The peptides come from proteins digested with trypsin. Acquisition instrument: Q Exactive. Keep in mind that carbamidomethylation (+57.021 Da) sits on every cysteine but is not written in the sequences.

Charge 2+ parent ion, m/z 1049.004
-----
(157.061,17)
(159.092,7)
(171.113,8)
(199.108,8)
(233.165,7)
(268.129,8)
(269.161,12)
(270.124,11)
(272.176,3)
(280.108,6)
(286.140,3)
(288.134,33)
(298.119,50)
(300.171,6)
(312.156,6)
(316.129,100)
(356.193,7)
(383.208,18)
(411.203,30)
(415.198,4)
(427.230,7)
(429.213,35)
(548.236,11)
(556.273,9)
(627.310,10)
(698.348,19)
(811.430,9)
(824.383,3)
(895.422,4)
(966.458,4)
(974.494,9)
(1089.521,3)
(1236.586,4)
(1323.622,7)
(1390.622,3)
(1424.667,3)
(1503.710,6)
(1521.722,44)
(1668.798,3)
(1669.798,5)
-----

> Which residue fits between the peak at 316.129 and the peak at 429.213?
The two peaks differ by 113.084; this matches leucine or isoleucine (L/I), residue mass 113.084.

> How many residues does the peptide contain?
Peptide length = 18 residues.

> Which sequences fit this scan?
EWLFPTSFDYLAAEASHL [0.99]

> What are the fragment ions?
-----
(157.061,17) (?)
(159.092,7) (immonium W)
(171.113,8) (internal PT-28)
(199.108,8) (internal PT)
(233.165,7) (?)
(268.129,8) (internal PTS-18)
(269.161,12) (y2)
(270.124,11) (?)
(272.176,3) (internal WL-28)
(280.108,6) (?)
(286.140,3) (internal PTS)
(288.134,33) (a2)
(298.119,50) (b2-18)
(300.171,6) (internal WL)
(312.156,6) (?)
(316.129,100) (b2)
(356.193,7) (y3)
(383.208,18) (?)
(411.203,30) (b3-18)
(415.198,4) (?)
(427.230,7) (y4)
(429.213,35) (b3)
(548.236,11) (internal PTSFD)
(556.273,9) (y5)
(627.310,10) (y6)
(698.348,19) (y7)
(811.430,9) (y8)
(824.383,3) (?)
(895.422,4) (?)
(966.458,4) (?)
(974.494,9) (y9)
(1089.521,3) (y10)
(1236.586,4) (y11)
(1323.622,7) (y12)
(1390.622,3) (?)
(1424.667,3) (y13)
(1503.710,6) (y14-18)
(1521.722,44) (y14)
(1668.798,3) (y15)
(1669.798,5) (y15 13C)
-----

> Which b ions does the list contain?
b2 and b3.

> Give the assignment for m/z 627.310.
m/z 627.310 is y6: the last 6 residues (AEASHL), charge 1+.